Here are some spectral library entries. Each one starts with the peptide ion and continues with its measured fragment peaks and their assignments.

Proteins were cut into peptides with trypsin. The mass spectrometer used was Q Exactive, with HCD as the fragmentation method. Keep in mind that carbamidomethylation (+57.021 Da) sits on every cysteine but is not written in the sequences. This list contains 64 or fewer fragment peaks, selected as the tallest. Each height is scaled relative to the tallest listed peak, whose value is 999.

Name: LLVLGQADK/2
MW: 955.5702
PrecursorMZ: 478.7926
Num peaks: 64
101.071 162 imm(Q)
104.053 80
110.072 547
116.071 95
120.081 453
127.087 219
129.103 364 y(1)-18
130.050 128
130.087 220 y(1)-17
131.118 118
136.076 448
141.103 87
143.118 78
147.077 150
147.113 356 y(1)
171.113 87
173.128 125
175.119 260
180.102 75
185.165 250
186.087 103
199.181 999 a(2)
200.139 82
201.124 87
209.104 115
213.160 114
223.157 72
227.176 793 b(2)
234.123 97
235.154 209
242.150 112
251.150 101
257.125 98 internal GQA
262.140 107 y(2)
290.208 71
292.141 108
299.173 69 internal LGQ
305.124 79
326.245 133 b(3)
333.177 190 y(3)
358.708 196
359.160 69
373.158 140
381.223 88
405.230 107
421.734 202
469.213 107
518.258 537 y(5)
533.286 163
567.259 73
584.240 106
589.332 268
619.363 80
631.342 648 y(6)
655.285 202
681.313 128
686.309 121
693.399 119
716.411 409
730.411 879 y(7)
747.384 106
843.502 190 y(8)
844.489 72
857.364 82
Certainty: confident